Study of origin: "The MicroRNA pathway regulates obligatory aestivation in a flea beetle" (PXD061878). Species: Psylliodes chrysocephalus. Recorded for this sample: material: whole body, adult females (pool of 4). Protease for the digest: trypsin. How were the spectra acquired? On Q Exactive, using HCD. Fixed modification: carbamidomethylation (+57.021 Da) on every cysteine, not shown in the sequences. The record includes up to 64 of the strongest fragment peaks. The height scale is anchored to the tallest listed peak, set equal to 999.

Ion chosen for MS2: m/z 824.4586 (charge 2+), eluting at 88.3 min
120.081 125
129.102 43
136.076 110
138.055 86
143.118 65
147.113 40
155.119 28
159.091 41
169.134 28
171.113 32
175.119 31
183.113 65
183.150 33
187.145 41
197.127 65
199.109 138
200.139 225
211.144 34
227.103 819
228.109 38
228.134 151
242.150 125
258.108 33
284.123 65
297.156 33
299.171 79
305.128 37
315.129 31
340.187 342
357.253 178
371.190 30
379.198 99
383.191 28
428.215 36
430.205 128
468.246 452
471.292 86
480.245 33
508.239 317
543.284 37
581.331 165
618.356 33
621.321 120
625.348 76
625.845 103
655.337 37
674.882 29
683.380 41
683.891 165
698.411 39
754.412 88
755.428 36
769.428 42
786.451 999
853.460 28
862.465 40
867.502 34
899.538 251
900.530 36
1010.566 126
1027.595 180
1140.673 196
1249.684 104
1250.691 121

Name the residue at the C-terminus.
Lysine [K].

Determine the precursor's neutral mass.
1646.903 Da, calculated as (m/z − 1.00728) × 2.

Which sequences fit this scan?
[Gln->pyro-Glu]-QGIPELQIPAFNPLK
Probability: 99%
Also possible: none in contention

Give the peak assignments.
- 147.113: y1
- 357.253: y3
- 471.292: y4
- 618.356: y5
- 786.451: y7
- 899.538: y8
- 1027.595: y9
- 1140.673: y10
- 683.891: y12^2
- 379.198: b4
- 508.239: b5
- 621.321: b6
- 862.465: b8
- 129.102: y1-H2O
- 769.428: y7-NH3
- 1010.566: y9-NH3
- 674.882: y12-H2O^2
- 480.245: a5
- 143.118: internal GI-CO
- 171.113: internal GI
- 183.150: internal IP-CO
- 199.109: internal PE-CO
- 211.144: internal IP
- 227.103: internal PE
- 242.150: internal LQ
- 340.187: internal IPE
- 371.190: internal ELQ
- 430.205: internal PAFN
- 468.246: internal PELQ
- 581.331: internal PELQI
- 120.081: Imm-F
Likely also present: NIAENLVEDGATLQM[Oxidation]GIGSIPDAVLAALTNHK (4+, m/z 823.68): b2 228.134, b3 299.171, b4 428.215, b6 655.337, y6 683.380, b7 754.412, y8 867.502, y12 1249.684